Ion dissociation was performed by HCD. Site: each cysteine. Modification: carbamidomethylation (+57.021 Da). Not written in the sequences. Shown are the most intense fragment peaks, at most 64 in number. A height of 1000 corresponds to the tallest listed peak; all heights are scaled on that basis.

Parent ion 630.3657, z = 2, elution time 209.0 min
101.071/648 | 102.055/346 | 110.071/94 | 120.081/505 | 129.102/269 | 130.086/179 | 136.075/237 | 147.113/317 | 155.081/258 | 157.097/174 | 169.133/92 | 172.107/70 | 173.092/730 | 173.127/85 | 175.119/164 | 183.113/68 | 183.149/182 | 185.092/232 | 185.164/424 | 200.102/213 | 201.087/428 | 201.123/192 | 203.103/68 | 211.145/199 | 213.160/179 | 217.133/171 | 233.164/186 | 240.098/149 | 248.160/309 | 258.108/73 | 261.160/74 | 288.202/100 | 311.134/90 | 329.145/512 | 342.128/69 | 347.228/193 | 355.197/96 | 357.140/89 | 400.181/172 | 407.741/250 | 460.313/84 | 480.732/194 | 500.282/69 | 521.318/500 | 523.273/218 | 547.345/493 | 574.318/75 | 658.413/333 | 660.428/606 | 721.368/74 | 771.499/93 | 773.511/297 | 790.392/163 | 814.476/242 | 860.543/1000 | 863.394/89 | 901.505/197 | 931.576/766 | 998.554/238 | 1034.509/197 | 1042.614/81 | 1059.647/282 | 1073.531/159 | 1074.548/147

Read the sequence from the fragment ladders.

The precursor appears at m/z 630.3657 with charge 2+; its neutral mass is 1258.717 Da.

In the y series, reading runs from the C-terminus and begins at water plus a proton (19.018):
y1 147.113: +128.095 = K
y2 248.160: +101.047 = T
y3 347.228: +99.068 = V
y4 460.313: +113.085 = L/I
y5 547.345: +87.032 = S
y6 660.428: +113.083 = L/I
y7 773.511: +113.083 = L/I
y8 860.543: +87.032 = S
y9 931.576: +71.033 = A
y10 1059.647: +128.071 = Q
MH+ exceeds the last y ion by 200.08, corresponding to perhaps A + E (order unknown)

b-ion series, N-terminus onward, starting at 1.007 (a proton):
b2 201.087: +200.080 = perhaps A + E (order unknown)
b3 329.145: +128.058 = Q
b4 400.181: +71.036 = A

From these steps alone: [gap 200.080]QASLLSLVTK. Mass does not tell L from I, so L stands for either.

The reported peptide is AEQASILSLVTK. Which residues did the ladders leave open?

- AE: calculated 200.080, observed 200.080
Peptide mass: 1258.713 Da (calculated).

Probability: 99%
Ion assignments:
101.07,imm Q
102.06,imm E
129.10,y(1)-H2O
130.09,y(1)-NH3
147.11,y(1)
172.11,internal-QA-CO
173.09,a(2)
173.13,internal-SI-CO
183.11,internal-SI-H2O
185.16,internal-LV-CO
200.10,internal-QA
201.09,b(2)
201.12,internal-SI
213.16,internal-LV
240.10,internal-EQ-H2O
248.16,y(2)
258.11,internal-EQ
311.13,b(3)-H2O
329.15,b(3)
347.23,y(3)
400.18,b(4)
460.31,y(4)
521.32,y(10)-H2O++
547.35,y(5)
660.43,y(6)
773.51,y(7)
860.54,y(8)
931.58,y(9)
1042.61,y(10)-NH3
1059.65,y(10)